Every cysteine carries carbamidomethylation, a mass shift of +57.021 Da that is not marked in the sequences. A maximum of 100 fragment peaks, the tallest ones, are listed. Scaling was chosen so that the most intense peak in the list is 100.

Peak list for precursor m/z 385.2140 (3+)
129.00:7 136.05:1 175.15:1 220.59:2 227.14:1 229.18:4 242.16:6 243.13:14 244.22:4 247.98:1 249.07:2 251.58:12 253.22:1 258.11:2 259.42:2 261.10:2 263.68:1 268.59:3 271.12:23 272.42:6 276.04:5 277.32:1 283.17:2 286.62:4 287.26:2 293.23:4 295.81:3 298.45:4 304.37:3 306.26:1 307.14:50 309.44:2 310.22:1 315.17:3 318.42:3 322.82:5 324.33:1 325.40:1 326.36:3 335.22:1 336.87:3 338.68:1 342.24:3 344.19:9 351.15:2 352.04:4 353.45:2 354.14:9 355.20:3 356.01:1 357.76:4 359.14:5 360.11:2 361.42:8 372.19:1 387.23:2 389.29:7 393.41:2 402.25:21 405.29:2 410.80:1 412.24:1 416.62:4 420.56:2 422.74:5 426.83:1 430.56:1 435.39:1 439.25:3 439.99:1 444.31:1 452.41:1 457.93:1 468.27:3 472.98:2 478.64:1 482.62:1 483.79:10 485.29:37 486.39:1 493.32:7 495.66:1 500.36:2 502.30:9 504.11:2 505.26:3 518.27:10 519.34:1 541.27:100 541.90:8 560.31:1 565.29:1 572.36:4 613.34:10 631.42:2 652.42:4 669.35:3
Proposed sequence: RSQLQPEPAK, 90% or QAARGGAGRPGR, 5%
Theoretical neutral mass: 1152.6251 Da; Cleavages seen: 3 of 9; Order not shown by the fragments: R1-L4, P6-E7, P8-K10
What each peak is (best match):
315.17 y3
541.27 y5
271.12 y5^2
669.35 y6
485.29 b4
243.13 b4^2
613.34 b5
307.14 b5^2
354.14 b3-H2O
344.19 a3
486.39 b4 M+1

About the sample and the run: Species listed for the study: Mus musculus and Rattus norvegicus. The sample: material: brain membrane fraction; treatment: affinity purification with anti-NRX1A; method: Orbitrap Elite, CID top10. Digestion of the proteins employed trypsin. MS2 fragmentation method: CID. Fragment masses are of low resolution, good to about 0.5 m/z.